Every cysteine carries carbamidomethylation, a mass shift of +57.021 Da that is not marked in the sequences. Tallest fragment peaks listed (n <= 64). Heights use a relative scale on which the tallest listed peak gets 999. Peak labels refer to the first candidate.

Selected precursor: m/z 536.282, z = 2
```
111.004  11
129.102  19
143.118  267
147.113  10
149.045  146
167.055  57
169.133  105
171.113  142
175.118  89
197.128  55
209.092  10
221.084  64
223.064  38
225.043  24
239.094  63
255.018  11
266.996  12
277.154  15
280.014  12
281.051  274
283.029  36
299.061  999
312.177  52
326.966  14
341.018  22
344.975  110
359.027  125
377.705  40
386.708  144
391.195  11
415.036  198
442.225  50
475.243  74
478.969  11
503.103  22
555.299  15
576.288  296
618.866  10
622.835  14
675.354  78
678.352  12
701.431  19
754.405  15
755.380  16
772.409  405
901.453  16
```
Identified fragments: 175.118 (y(1)); 312.177 (y(2)); 475.243 (y(3)); 576.288 (y(4)); 675.354 (y(5)); 772.409 (y(6)); 386.708 (y(6)(2+)); 901.453 (y(7)); 171.113 (b(2)); 754.405 (y(6)-H2O); 755.380 (y(6)-NH3); 377.705 (y(6)-H2O(2+)); 442.225 (y(7)-H2O(2+)); 143.118 (a(2))
What it could be:
#1 GLEPVTYHR - 99%
Mods: none; Elemental formula: C48H74N14O14; Explained intensity: 40%; Protein match: Rho-related GTP-binding protein RhoD (RHOD, O00212); Position in protein: 147-155; Neutral mass: 1070.549 Da; Stretches of unproven order: G1-L2

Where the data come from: Sampled organism(s): Homo sapiens. Fragmentation = HCD.